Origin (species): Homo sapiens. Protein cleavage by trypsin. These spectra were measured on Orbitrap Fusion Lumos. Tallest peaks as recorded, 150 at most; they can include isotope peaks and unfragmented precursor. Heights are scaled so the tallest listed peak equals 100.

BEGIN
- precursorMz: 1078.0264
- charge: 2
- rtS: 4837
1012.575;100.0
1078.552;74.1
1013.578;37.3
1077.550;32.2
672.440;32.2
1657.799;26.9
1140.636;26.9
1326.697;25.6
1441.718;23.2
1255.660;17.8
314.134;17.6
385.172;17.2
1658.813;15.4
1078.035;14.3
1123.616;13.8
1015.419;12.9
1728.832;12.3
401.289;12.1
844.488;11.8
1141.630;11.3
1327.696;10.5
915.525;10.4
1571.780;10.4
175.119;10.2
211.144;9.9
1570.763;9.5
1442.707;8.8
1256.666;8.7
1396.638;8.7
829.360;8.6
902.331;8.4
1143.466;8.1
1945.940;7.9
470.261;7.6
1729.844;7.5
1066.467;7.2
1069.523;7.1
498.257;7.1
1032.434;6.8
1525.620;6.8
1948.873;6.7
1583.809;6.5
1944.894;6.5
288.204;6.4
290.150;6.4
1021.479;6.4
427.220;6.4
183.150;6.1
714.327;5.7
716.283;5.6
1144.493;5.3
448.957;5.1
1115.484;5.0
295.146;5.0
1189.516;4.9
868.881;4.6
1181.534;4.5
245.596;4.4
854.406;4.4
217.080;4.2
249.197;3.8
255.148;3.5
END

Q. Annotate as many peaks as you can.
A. 175.12 is y1 +R, 288.20 is y2 +L, 401.29 is y3 +L, 672.44 is y6 +SAI, 844.49 is y8 +GD, 915.53 is y9 +A, 1012.58 is y10 +P, 1140.64 is y11 +Q, 1255.66 is y12 +D, 1326.70 is y13 +A, 1441.72 is y14 +D, 1570.76 is y15 +E, 1657.80 is y16 +S, 1728.83 is y17 +A, 1944.89 is y19 +TD, 1021.48 is y20++ +P, 211.14 is b2 +LP, 427.22 is b4 +TD, 498.26 is b5 +A, 714.33 is b7 +SE, 829.36 is b8 +D, 1015.42 is b10 +AD, 1143.47 is b11 +Q, 1123.62 is y11-NH3, 183.15 is a2, 470.26 is a5, 1115.48 is a11, 1069.52 is prec-NH3++, 217.08 is internal TD, 314.13 is internal PTD, 385.17 is internal PTDA, 1013.58 is y10 M+1, 1141.63 is y11 M+1, 1256.67 is y12 M+1, 1327.70 is y13 M+1, 1658.81 is y16 M+1, 1729.84 is y17 M+1

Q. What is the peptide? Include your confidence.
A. LPTDASEDADQPAGDSAILLR [confident]

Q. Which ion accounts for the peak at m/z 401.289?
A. At m/z 401.289 the ion is y3, which denotes the last 3 residues (LLR), charge 1+.